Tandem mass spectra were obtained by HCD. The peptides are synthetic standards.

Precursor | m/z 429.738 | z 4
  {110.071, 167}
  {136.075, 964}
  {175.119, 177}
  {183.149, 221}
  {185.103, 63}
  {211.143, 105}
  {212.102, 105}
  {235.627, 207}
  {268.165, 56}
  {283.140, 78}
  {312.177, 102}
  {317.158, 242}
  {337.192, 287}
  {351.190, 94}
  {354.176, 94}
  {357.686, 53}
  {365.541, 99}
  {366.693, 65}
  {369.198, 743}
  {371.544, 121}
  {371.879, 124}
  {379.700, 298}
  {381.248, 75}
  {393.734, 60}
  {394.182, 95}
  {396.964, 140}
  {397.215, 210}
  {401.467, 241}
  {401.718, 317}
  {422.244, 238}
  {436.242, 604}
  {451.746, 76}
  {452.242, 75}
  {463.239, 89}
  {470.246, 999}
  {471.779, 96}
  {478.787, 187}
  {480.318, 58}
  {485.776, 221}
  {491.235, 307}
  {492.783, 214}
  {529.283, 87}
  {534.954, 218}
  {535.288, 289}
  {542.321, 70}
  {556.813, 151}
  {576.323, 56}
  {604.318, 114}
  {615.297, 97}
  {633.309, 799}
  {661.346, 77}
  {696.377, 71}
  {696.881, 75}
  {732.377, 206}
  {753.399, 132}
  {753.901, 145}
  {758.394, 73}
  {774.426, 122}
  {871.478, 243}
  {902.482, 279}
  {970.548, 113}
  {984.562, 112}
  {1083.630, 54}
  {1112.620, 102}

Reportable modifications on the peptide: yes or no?
No reportable modification.

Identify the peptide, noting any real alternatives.
LPNAAHPIGLVYTGHR
Posterior probability: 99%
Other contenders: none

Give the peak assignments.
mz,ion
175.12,y1
312.18,y2
369.20,y3
185.10,y3 2+
470.25,y4
235.63,y4 2+
633.31,y5
317.16,y5 2+
732.38,y6
366.69,y6 2+
902.48,y8
451.75,y8 2+
1112.62,y10
556.81,y10 2+
371.54,y10 3+
696.38,y13 2+
753.40,y14 2+
534.95,y15 3+
401.47,y15 4+
211.14,b2
604.32,b6
351.19,b7 2+
871.48,b9
436.24,b9 2+
984.56,b10
492.78,b10 2+
1083.63,b11
542.32,b11 2+
615.30,y5-H2O
357.69,y6-H2O 2+
183.15,a2
576.32,a6
212.10,internal PN
268.17,internal PIG
283.14,internal PNA
354.18,internal PNAA
381.25,internal PIGL
394.18,internal NAAH
480.32,internal PIGLV
491.24,internal PNAAH
110.07,immonium H
136.08,immonium Y
371.88,y10 3+ iso1
401.72,y15 4+ iso1
535.29,y15 3+ iso1
696.88,y13 2+ iso1
753.90,y14 2+ iso1